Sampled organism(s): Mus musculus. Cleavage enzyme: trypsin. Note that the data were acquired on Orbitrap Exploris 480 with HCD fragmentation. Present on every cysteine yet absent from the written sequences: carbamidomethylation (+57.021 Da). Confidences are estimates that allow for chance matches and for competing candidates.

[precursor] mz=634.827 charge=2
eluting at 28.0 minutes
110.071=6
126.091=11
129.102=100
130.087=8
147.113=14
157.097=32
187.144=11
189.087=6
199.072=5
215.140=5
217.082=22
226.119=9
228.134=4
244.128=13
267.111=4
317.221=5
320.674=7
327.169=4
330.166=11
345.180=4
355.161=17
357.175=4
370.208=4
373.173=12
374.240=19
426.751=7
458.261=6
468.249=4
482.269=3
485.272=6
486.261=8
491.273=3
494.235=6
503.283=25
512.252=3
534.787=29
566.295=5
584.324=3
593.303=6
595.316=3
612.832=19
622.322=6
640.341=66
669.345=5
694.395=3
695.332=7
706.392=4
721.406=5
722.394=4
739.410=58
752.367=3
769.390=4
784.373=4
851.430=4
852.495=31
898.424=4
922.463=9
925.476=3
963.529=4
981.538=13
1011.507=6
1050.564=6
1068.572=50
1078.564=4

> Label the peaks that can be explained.
147.113: y1
157.097: b2
244.128: b3
373.173: b4
486.261: b5
722.394: b7
851.430: b8
130.087: y1-NH3
226.119: b3-H2O
355.161: b4-H2O
468.249: b5-H2O
129.102: a2
345.180: a4
458.261: a5
694.395: a7
330.166: int. SEI
110.071: immonium H

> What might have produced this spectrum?
GVSEIVHEGK[Malonyl]K
ID confidence: 99%

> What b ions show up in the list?
b2, b3, b4, b5, b7 and b8.

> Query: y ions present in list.
y1.

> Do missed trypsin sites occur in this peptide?
The peptide contains none.

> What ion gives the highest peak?
The peak at m/z 129.102 is the ion a2, which here means the first 2 residues (GV), charge 1+, minus CO.